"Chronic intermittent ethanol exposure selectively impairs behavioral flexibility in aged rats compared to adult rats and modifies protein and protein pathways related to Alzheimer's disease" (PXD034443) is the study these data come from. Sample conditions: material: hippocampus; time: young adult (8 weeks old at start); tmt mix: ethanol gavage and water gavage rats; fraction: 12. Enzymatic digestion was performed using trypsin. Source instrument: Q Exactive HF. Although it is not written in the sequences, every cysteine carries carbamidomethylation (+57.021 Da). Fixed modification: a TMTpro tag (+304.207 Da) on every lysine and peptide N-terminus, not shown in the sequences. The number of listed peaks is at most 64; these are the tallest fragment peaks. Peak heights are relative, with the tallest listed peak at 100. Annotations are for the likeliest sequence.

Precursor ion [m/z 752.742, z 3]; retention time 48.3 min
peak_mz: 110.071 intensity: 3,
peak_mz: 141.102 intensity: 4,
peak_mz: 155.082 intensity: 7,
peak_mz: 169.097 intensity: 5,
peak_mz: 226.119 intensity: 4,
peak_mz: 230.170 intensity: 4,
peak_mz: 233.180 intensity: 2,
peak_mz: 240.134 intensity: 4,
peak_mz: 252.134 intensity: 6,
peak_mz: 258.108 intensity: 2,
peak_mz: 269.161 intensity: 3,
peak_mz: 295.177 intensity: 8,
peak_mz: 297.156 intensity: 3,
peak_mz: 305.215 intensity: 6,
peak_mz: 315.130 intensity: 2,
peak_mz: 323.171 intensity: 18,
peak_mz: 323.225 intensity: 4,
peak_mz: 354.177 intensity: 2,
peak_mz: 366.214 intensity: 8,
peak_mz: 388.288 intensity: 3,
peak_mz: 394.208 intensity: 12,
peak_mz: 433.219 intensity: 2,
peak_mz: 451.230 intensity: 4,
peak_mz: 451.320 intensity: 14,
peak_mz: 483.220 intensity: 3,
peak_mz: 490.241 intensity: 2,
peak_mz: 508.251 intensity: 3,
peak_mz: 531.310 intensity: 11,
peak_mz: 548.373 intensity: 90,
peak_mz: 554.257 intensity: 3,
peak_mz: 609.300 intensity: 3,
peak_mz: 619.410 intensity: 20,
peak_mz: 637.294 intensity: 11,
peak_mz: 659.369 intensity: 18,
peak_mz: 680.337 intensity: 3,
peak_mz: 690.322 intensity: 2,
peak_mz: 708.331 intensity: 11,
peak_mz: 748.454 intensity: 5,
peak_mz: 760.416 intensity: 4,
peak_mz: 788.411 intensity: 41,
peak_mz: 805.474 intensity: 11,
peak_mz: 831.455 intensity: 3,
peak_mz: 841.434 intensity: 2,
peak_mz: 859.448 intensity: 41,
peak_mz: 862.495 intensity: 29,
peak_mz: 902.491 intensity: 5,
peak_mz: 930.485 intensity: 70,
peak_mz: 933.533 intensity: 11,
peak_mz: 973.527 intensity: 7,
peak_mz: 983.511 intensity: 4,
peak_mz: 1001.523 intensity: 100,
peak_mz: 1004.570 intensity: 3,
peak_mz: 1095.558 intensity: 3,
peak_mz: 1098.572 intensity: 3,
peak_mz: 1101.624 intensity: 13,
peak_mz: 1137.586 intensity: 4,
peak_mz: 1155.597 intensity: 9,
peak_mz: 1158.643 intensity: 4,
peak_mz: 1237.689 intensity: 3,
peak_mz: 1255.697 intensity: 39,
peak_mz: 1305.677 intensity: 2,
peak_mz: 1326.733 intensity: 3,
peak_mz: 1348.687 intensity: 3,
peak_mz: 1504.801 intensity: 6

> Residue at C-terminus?
Lysine (K)

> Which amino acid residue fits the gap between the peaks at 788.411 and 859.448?
The interval measures 71.037 and matches alanine (A), residue mass 71.037.

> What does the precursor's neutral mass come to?
M = (m/z − 1.00728) × 3 = 2255.204 Da.

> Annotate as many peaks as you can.
451.32,y1
548.37,y2
619.41,y3
748.45,y4
805.47,y5
862.50,y6
933.53,y7
1004.57,y8
1101.62,y9
1158.64,y10
1255.70,y11
1326.73,y12
531.31,b2
659.37,b3
788.41,b4
859.45,b5
930.49,b6
1001.52,b7
1098.57,b8
1155.60,b9
366.21,y4-NH3++
1237.69,y11-H2O
841.43,b5-H2O
983.51,b7-H2O
1137.59,b9-H2O
1305.68,b11-H2O
760.42,a4
831.46,a5
902.49,a6
973.53,a7
141.10,internal AP-CO
155.08,internal PG
169.10,internal AP
226.12,internal APG
240.13,internal AAP
252.13,internal PGP
258.11,internal EQ
297.16,internal AAPG
315.13,internal AGGE
323.17,internal APGP
354.18,internal PAAGG
394.21,internal PGPAA
451.23,internal PGPAAG
483.22,internal PAAGGE
305.22,cleaved tag

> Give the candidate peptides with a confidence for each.
#1 PEQEAAAPGPAAGGEAPK (confidence 99%)

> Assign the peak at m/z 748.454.
The peak at m/z 748.454 is y4: the last 4 residues (EAPK), charge 1+.